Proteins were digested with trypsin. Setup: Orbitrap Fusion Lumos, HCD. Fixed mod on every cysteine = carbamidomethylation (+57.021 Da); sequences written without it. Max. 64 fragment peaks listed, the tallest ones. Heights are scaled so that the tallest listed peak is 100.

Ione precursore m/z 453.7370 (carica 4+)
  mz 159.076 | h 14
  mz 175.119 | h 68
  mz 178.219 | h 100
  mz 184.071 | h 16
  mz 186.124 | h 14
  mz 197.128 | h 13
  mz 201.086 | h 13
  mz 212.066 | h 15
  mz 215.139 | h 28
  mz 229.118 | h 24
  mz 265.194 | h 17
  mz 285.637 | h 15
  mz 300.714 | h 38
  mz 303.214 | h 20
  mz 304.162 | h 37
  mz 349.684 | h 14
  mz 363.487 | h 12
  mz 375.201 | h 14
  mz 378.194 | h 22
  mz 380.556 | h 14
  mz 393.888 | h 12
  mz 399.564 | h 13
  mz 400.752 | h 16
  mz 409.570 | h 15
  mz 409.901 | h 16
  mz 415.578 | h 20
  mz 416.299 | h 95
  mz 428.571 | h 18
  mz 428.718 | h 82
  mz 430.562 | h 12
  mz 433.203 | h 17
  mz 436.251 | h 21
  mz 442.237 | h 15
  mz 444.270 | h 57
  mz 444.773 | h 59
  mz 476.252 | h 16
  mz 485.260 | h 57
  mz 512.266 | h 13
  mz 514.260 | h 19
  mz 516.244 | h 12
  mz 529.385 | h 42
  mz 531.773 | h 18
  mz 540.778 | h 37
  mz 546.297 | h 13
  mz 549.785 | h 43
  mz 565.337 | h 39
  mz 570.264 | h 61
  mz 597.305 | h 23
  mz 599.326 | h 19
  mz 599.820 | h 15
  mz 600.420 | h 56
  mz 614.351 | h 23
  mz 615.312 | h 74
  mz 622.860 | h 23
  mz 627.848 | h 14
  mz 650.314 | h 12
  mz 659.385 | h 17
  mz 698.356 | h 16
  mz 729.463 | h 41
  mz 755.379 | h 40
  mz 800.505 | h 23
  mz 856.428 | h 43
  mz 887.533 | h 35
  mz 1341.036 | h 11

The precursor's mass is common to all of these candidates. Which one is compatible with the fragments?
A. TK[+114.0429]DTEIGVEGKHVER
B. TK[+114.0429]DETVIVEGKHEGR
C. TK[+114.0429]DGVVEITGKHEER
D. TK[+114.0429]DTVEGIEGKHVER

C

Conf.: high
What each peak is: y1 = 175.119, y2 = 304.162, y3 = 433.203, y4 = 570.264, y4++ = 285.637, y5 = 698.356, y5++ = 349.684, y6 = 755.379, y6++ = 378.194, y7 = 856.428, y7++ = 428.718, y8++ = 485.260, y9++ = 549.785, y10++ = 599.326, b4 = 516.244, b5 = 615.312, y8-H2O++ = 476.252, y9-H2O++ = 540.778, b5-H2O = 597.305, K[+114.0429]DGV internal = 514.260